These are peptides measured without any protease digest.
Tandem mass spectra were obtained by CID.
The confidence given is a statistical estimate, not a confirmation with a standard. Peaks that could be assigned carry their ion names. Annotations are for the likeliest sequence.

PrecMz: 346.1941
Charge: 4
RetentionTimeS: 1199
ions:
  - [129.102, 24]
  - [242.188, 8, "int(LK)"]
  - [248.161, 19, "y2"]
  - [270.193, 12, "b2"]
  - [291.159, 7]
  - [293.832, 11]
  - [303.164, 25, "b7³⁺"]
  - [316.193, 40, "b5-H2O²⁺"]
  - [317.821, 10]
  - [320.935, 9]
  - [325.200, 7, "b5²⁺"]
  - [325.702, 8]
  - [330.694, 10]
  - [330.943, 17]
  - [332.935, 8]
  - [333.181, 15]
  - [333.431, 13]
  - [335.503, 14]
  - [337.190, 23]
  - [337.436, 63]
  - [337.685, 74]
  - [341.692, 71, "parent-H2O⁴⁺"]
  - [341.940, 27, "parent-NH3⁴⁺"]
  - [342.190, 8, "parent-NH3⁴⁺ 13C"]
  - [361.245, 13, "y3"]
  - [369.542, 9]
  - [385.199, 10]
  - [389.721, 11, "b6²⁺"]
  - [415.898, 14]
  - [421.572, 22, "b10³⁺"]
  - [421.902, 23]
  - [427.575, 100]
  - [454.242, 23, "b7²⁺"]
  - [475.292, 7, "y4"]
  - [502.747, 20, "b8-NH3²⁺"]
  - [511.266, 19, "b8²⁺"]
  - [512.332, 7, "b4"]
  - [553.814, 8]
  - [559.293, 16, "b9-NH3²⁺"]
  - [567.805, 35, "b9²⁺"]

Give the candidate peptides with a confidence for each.
RLNKHEENLKT
P(correct): 0.99
Alternative assignments: nothing close

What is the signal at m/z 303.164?
The peak at m/z 303.164 is the ion b7³⁺, which here means the first 7 residues (RLNKHEE), charge 3+.

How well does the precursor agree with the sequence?
We calculate m/z 346.1941, so the error is 0.0 ppm.